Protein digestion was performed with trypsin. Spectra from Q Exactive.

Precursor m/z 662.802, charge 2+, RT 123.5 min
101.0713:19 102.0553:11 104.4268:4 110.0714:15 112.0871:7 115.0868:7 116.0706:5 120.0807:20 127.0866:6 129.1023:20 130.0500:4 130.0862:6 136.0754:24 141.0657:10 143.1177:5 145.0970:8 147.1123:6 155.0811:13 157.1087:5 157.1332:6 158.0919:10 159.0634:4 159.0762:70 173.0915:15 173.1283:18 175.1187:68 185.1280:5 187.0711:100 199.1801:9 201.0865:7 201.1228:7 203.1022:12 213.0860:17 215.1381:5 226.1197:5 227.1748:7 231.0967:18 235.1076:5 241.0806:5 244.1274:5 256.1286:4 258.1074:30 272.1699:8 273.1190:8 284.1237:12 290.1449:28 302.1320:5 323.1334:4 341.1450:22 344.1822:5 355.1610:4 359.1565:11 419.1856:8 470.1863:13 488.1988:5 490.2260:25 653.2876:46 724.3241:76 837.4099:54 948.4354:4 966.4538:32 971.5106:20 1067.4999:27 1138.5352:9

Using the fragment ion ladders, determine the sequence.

A neutral mass of 1323.589 Da follows from the precursor at m/z 662.802 with charge 2+.

y ladder (C-terminus first), start = water + proton (19.018):
y1 175.1187: +156.1009 = R
y2 290.1449: +115.0262 = D
y3 419.1856: +129.0407 = E
y4 490.2260: +71.0404 = A
y5 653.2876: +163.0616 = Y
y6 724.3241: +71.0365 = A
y7 837.4099: +113.0858 = L/I
y8 966.4538: +129.0439 = E
y9 1067.4999: +101.0461 = T
y10 1138.5352: +71.0353 = A
Between the last y ion and the whole peptide (MH+): 186.06 = a gap consistent with W, or A + D, or E + G

b ladder, starting at 1.007 for a proton, read from the N-terminus:
b(n) 187.0711: +186.0638 = a gap consistent with W, or A + D, or E + G
b(n) 258.1074: +71.0363 = A
b(n) 359.1565: +101.0491 = T
b(n) 488.1988: +129.0423 = E

Putting the steps together: <186.0638>ATELAYAEDR. This is not a full sequence. Read L as L or I.

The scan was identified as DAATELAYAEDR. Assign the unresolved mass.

186.0638 = DA (calculated 186.064)
The peptide's calculated mass is 1323.594 Da.

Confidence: confident
Ion assignments:
102.0553  imm(E)
112.0871  imm(R-NH3)
136.0754  imm(Y)
145.0970  int AT-CO
155.0811  int AT-H2O
157.1087  y1-H2O
157.1332  int LA-CO
158.0919  y1-NH3
159.0762  a2
173.0915  int AT
175.1187  y1
185.1280  int LA
187.0711  b2
201.0865  int AE
203.1022  int TE-CO
213.0860  int TE-H2O
226.1197  int AAT-H2O
231.0967  int TE
235.1076  int AY
244.1274  int AAT
258.1074  b3
273.1190  y2-NH3
284.1237  int ATE-H2O
290.1449  y2
302.1320  int ATE
341.1450  b4-H2O
344.1822  int TEL
359.1565  b4
419.1856  y3
470.1863  b5-H2O
488.1988  b5
490.2260  y4
653.2876  y5
724.3241  y6
837.4099  y7
948.4354  y8-H2O
966.4538  y8
1067.4999  y9
1138.5352  y10